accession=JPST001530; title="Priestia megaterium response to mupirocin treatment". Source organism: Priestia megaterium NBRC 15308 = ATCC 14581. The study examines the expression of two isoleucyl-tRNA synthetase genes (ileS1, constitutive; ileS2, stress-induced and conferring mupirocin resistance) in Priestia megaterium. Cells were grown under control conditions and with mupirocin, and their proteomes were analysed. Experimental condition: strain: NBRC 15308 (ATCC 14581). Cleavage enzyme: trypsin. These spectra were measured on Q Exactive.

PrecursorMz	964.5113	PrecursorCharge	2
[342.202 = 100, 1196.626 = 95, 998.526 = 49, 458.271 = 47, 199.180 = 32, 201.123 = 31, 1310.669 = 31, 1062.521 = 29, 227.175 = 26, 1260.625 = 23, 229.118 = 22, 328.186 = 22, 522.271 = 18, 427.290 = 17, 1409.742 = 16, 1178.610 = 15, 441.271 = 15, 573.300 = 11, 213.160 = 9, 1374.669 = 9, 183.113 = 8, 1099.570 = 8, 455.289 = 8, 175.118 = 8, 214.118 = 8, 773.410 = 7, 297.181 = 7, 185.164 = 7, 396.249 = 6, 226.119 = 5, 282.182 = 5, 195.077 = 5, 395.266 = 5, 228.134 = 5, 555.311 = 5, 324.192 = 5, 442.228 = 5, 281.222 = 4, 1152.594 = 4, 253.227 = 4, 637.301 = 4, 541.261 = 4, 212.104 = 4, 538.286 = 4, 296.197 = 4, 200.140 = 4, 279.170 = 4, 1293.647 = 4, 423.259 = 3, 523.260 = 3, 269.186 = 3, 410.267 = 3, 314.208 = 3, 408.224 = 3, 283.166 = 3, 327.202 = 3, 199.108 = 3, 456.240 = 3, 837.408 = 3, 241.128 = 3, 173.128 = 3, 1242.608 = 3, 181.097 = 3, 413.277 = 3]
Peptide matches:
- LIDIVNPTPQTVDSLM(ox)R [99%]
Modifications: oxidation on M16 | Monoisotopic mass: 1927.0085 Da | Explained intensity: 74% | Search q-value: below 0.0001 | Taxon: Priestia megaterium | Observed mass: 1927.008 Da | Residues the ladder does not order: P7-T8, P9-Q10, T11-V12, S14-M16
Matched peaks: 175.118 -> y1, 522.271 -> y4, 637.301 -> y5, 837.408 -> y7, 1062.521 -> y9, 1260.625 -> y11, 1374.669 -> y12, 227.175 -> b2, 342.202 -> b3, 455.289 -> b4, 458.271 -> y4-CH4SO, 573.300 -> y5-CH4SO, 773.410 -> y7-CH4SO, 998.526 -> y9-CH4SO, 523.260 -> y9-NH3^2+, 1099.570 -> y10-CH4SO, 1196.626 -> y11-CH4SO, 1242.608 -> y11-H2O, 1310.669 -> y12-CH4SO, 1409.742 -> y13-CH4SO, 324.192 -> b3-H2O, 199.180 -> a2, 314.208 -> a3, 427.290 -> a4, 327.202 -> internal-IVN, 328.186 -> internal-DIV, 441.271 -> internal-IDIV, 442.228 -> internal-DIVN, 541.261 -> internal-PQTVD